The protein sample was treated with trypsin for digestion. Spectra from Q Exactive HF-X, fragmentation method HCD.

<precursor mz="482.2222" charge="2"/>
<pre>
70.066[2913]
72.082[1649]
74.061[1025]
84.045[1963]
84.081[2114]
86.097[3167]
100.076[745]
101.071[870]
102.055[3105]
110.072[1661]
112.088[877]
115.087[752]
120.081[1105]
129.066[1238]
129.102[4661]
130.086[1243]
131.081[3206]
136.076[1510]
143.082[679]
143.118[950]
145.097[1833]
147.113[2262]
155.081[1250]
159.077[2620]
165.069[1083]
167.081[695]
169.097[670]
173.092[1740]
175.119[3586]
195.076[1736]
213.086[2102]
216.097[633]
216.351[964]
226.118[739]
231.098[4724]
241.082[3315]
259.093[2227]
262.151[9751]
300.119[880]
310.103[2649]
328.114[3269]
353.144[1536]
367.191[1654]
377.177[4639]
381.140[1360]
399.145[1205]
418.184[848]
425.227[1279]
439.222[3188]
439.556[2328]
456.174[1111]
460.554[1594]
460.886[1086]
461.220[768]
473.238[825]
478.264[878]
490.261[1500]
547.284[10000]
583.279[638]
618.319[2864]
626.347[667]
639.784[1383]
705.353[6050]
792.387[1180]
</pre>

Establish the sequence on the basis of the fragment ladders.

The uncharged mass of the precursor at m/z 482.2222 (2+) is 962.430 Da.

For the y series, read from the C-terminus and start from water plus a proton (19.018):
y1 175.119: +156.101 = R
y2 262.151: +87.032 = S
y3 377.177: +115.026 = D
y4 490.261: +113.084 = L/I
y5 547.284: +57.023 = G
y6 618.319: +71.035 = A
y7 705.353: +87.034 = S
End of the y ladder to MH+: 258.08 = tentatively E + E

The steps fix <258.08>SAGLDSR, where a mass stands for residues that they leave open. Leu and Ile weigh the same, so both are written L.

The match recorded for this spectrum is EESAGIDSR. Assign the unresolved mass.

EE weighs 258.085, for the gap of 258.08.
The whole peptide comes to 962.431 Da, against 962.430 measured.

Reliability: 0.99
Identified fragments: 84.045 -> imm(E-H2O) | 86.097 -> imm(L/I) | 101.071 -> AG-CO internal | 102.055 -> a(1) | 112.088 -> imm(R-NH3) | 129.066 -> AG internal | 131.081 -> SA-CO internal | 159.077 -> SA internal | 175.119 -> y(1) | 216.097 -> SAG internal | 231.098 -> a(2) | 241.082 -> b(2)-H2O | 259.093 -> b(2) | 262.151 -> y(2) | 328.114 -> b(3)-H2O | 377.177 -> y(3) | 456.174 -> b(5)-H2O | 473.238 -> y(4)-NH3 | 490.261 -> y(4) | 547.284 -> y(5) | 618.319 -> y(6) | 705.353 -> y(7)